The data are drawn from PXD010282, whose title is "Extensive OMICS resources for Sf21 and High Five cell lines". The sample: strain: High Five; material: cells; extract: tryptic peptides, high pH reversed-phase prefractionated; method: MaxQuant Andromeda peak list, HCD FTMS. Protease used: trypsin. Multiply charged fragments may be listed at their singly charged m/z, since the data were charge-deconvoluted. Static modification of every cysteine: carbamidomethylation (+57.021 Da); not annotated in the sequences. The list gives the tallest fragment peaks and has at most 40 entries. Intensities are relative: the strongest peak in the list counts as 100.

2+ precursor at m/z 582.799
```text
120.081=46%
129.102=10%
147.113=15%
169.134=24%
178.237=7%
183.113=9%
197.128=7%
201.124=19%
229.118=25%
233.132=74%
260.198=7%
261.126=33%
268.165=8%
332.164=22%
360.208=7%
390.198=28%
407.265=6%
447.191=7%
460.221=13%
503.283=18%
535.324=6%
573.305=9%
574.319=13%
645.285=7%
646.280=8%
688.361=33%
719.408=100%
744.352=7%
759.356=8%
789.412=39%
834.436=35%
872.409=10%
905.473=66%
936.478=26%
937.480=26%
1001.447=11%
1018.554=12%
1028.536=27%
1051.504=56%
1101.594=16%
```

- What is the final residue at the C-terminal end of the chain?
  Residue: lysine (K).

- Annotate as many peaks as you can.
  m/z 147.113: y1
m/z 390.198: y3
m/z 503.283: y4
m/z 574.319: y5
m/z 688.361: y6
m/z 789.412: y7
m/z 936.478: y8
m/z 1051.504: y9
m/z 229.118: b2
m/z 129.102: y1-H2O
m/z 645.285: b6-NH3
m/z 872.409: b8-NH3
m/z 201.124: a2
m/z 120.081: imm(F)
m/z 937.480: y8 iso1

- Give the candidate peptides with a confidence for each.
  IDFTNAINEK
Certainty: very strong, 99%

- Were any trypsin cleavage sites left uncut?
  No.

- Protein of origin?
  FGFR1 oncogene partner 2 homolog (LOC118263388, A0A2H1V416, Spodoptera frugiperda), residues 117 to 126; the same sequence is also encoded elsewhere (other genes: 1).

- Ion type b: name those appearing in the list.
  b2.

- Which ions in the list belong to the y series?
  y1, y3, y4, y5, y6, y7, y8 and y9.